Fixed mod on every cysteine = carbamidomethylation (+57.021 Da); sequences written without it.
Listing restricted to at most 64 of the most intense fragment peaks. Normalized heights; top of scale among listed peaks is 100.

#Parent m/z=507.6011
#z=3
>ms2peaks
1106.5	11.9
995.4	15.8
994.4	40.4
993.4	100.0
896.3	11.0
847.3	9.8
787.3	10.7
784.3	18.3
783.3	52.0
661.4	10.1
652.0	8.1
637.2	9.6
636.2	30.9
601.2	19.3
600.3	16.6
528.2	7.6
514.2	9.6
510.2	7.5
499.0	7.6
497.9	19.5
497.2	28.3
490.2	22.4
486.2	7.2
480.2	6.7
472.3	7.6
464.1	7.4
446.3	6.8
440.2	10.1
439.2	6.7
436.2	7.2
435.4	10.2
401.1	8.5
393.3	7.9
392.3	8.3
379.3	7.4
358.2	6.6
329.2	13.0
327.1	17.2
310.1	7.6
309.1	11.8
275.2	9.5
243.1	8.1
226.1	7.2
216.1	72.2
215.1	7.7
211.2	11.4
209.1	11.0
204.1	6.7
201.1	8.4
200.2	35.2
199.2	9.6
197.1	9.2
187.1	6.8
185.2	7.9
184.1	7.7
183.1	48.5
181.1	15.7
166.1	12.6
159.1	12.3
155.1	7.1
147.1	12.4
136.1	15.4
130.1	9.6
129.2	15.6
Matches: {"AQSQLPIFSCNKK": "very strong"}
PTMs: only the fixed ones; Precursor error: -0.1 ppm; Order taken from the database: A1-Q2, S3-Q4, S9-K12
Fragment ions:
147.1 → y1 +K
636.2 → y5
783.3 → y6 +F
392.3 → y6²⁺
896.3 → y7 +I
993.4 → y8 +P
497.2 → y8²⁺
1106.5 → y9 +L
661.4 → y11²⁺ +SQ
200.2 → b2 +AQ
528.2 → b5 +SQL
510.2 → b5-H2O
275.2 → y2 or y4²⁺
637.2 → y5 M+1
784.3 → y6 M+1
994.4 → y8 M+1

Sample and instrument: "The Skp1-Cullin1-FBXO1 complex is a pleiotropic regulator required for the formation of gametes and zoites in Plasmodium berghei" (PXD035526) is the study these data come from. The origin of the sample is Plasmodium berghei anka. Conditions of this sample: strain: ANKA; extract: anti-HA co-immunoprecipitation. Fragment masses are of low resolution, good to about 0.5 m/z.